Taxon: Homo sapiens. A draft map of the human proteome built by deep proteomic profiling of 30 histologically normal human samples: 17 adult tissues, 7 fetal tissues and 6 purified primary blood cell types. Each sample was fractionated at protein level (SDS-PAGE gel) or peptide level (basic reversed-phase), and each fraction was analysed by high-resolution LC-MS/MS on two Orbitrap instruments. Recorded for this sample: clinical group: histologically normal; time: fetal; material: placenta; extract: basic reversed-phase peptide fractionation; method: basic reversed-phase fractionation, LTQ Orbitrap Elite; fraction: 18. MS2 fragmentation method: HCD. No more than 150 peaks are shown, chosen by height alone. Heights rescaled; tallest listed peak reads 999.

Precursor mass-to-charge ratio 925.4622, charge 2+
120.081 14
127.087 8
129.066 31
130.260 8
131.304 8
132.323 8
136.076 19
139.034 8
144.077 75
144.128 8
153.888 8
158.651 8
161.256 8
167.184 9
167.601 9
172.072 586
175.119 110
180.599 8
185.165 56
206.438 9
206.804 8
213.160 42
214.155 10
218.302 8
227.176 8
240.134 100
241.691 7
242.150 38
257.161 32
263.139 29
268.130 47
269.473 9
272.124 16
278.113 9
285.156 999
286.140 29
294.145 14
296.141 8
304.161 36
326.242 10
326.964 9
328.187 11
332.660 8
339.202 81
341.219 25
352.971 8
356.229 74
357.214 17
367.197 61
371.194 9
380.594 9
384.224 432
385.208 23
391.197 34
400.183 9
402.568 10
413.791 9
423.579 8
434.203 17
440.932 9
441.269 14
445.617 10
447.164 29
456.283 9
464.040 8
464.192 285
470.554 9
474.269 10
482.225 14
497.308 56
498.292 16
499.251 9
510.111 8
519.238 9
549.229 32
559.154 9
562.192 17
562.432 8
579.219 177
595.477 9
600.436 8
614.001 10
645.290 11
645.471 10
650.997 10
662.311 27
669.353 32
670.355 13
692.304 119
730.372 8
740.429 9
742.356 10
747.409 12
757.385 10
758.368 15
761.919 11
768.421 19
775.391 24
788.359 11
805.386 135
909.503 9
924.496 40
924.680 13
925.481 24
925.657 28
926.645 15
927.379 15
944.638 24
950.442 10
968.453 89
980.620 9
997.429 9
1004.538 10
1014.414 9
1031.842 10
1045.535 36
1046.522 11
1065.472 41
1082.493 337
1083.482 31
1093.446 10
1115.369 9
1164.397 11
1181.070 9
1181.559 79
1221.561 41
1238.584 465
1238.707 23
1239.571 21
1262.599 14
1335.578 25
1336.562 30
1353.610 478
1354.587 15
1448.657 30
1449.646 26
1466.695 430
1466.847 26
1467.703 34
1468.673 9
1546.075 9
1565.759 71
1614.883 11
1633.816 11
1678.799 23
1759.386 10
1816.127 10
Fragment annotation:
  136.076 immonium Y
  144.077 a_1
  172.072 b_1
  175.119 y_1
  185.165 internal LV-CO
  213.160 internal LV
  227.176 internal LI
  257.161 a_2
  268.130 b_2-NH3
  272.124 internal DGV
  278.113 internal NY
  285.156 b_2
  286.140 internal IDG
  304.161 y_2
  326.242 internal LVI
  328.187 internal VID
  356.229 a_3
  367.197 b_3-NH3
  384.224 b_3
  385.208 internal VIDG
  391.197 internal NYL
  434.203 internal GVNY
  441.269 internal LVID
  447.164 y_3-NH3
  464.192 y_3
  497.308 b_4
  562.192 y_4-NH3
  579.219 y_4
  669.353 b_6
  670.355 b_6 13C
  692.304 y_5
  740.429 a_7
  768.421 b_7
  788.359 y_6-NH3
  805.386 y_6
  950.442 y_7-H2O
  968.453 y_7
  1045.535 b_9
  1065.472 y_8-NH3
  1082.493 y_8
  1181.559 y_9
  1221.561 y_10-NH3
  1238.584 y_10
  1353.610 y_11
  1466.695 y_12
  1467.703 y_12 13C
  1565.759 y_13
Best match: (+43.01)-QLVIDGVNYLIDC(+57.02)ER, probability 0.99
PTMs: carbamylation on the N-terminus and carbamidomethylation on C13 | Chemical formula: C79H128N22O27S | Precursor error: +3.2 ppm | Matched intensity: 79% | Source protein: Creatine kinase U-type, mitochondrial (CKMT1A, P12532) | Observed mass: 1848.910 Da | Residues the ladder does not order: none